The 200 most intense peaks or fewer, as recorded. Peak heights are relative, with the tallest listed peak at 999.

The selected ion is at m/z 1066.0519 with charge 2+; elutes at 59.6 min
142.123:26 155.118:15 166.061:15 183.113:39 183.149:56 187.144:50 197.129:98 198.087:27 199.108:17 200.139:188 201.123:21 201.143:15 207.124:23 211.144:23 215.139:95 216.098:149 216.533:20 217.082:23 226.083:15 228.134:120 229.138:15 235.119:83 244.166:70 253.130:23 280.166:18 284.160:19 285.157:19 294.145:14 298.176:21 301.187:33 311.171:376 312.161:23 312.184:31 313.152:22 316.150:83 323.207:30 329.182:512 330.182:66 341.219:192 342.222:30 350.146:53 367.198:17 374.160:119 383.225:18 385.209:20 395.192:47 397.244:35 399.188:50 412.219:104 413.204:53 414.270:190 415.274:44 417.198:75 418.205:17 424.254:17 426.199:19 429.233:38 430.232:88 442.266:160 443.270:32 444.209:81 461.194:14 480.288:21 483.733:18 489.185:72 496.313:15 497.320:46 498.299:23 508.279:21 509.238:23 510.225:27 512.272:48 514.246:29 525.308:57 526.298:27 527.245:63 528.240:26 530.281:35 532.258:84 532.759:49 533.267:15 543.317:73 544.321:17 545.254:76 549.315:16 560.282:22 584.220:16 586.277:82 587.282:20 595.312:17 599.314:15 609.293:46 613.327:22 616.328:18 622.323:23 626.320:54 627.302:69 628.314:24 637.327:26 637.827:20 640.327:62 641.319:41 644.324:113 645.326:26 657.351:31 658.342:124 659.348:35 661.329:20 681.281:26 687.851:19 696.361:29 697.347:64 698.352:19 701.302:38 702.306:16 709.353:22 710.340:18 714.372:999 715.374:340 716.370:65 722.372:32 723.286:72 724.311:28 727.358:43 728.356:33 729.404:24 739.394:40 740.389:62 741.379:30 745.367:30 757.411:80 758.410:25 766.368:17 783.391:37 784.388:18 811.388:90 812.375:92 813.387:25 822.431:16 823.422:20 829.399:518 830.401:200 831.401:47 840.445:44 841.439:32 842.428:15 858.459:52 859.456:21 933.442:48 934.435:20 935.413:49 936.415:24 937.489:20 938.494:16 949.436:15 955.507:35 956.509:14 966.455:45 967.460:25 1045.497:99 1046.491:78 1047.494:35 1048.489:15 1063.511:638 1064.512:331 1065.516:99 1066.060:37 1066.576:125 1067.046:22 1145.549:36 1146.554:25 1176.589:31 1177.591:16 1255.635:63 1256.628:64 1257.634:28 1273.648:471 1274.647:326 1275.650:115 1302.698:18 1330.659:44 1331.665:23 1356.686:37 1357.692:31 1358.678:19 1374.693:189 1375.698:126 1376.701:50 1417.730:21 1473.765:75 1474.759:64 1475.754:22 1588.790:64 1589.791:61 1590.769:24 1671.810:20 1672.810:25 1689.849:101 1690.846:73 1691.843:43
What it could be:
1. ITNITDVTPIPHN[+0.9840]GC[+57.0215]RPPK, 0.99
Modifications: deamidation on N13 and carbamidomethylation on C15
Chemical formula: C92H151N27O29S
Calculated monoisotopic mass: 2130.0892 Da
Precursor mass error: +0.0 ppm
Cleavages seen: 16 of 18
Neutral mass: 2130.089 Da
Order not shown by the fragments: I1-T2, P18-K19
Assignments: y2 at 244.17; y3 at 341.22; y4 at 497.32; y5 at 657.35; y6 at 714.37; y7 at 829.40; y8 at 966.46; y9 at 1063.51; y9++ at 532.26; y10 at 1176.59; y11 at 1273.65; y11++ at 637.33; y12 at 1374.69; y12++ at 687.85; y13 at 1473.77; y14 at 1588.79; y15 at 1689.85; b2 at 215.14; b3 at 329.18; b4 at 442.27; b5 at 543.32; b6 at 658.34; b7 at 757.41; b8 at 858.46; b9 at 955.51; b12 at 1302.70; b13 at 1417.73; y3-H2O at 323.21; y4-NH3 at 480.29; y6-NH3 at 697.35; y7-NH3 at 812.38; y8-NH3 at 949.44; y11-NH3 at 1256.63; y12-H2O at 1356.69; y15-NH3 at 1672.81; b2-H2O at 197.13; b3-H2O at 311.17; b4-H2O at 424.25; b5-H2O at 525.31; b6-H2O at 640.33; b6-NH3 at 641.32; b7-H2O at 739.39; b7-NH3 at 740.39; b8-H2O at 840.45; a2 at 187.14; a3 at 301.19; a4 at 414.27; internal VT-H2O at 183.11; internal PI-CO at 183.15; internal TN-H2O at 198.09; internal TP at 199.11; internal NI-CO at 200.14; internal VT at 201.12; internal PH-CO at 207.12; internal PI at 211.14; internal TN at 216.10; internal TD at 217.08; internal NI at 228.13; internal PH at 235.12; internal VTP-H2O at 280.17; internal VTP at 298.18; internal TDV at 316.15; internal PHN[+0.9840] at 350.15; internal GC[+57.0215]R at 374.16; internal DVTP at 413.20; internal TDVT at 417.20; internal ITDV at 429.23; internal TNIT at 430.23; internal NITD at 444.21; internal N[+0.9840]GC[+57.0215]R at 489.19; internal PIPHN[+0.9840] at 560.28; internal NI-CO M+1 at 201.14; internal NI M+1 at 229.14; b3 M+1 at 330.18; y3 M+1 at 342.22; a4 M+1 at 415.27; internal TDVT M+1 at 418.21; b4 M+1 at 443.27; y9++ M+1 at 532.76; b5 M+1 at 544.32; y11++ M+1 at 637.83; b6 M+1 at 659.35; y6-NH3 M+1 at 698.35; y6 M+1 at 715.37; y6 M+2 at 716.37; b7 M+1 at 758.41; y7 M+1 at 830.40; y7 M+2 at 831.40; b8 M+1 at 859.46; b9 M+1 at 956.51; y8 M+1 at 967.46; y9 M+1 at 1064.51; y9 M+2 at 1065.52; y10 M+1 at 1177.59; y11-NH3 M+1 at 1257.63; y11 M+1 at 1274.65; y11 M+2 at 1275.65; y12-H2O M+1 at 1357.69; y12 M+1 at 1375.70; y12 M+2 at 1376.70; y13 M+1 at 1474.76; y13 M+2 at 1475.75; y14 M+1 at 1589.79; y15 M+1 at 1690.85; y15 M+2 at 1691.84

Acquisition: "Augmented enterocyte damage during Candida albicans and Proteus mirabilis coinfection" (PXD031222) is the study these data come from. Species listed for the study: Candida albicans and Proteus mirabilis HI4320. The sample: strain: HI4320; medium: KBM cell culture medium; treatment: none (unconditioned medium); time: 5 h. Digested with trypsin. For these measurements the instrument was Q Exactive HF.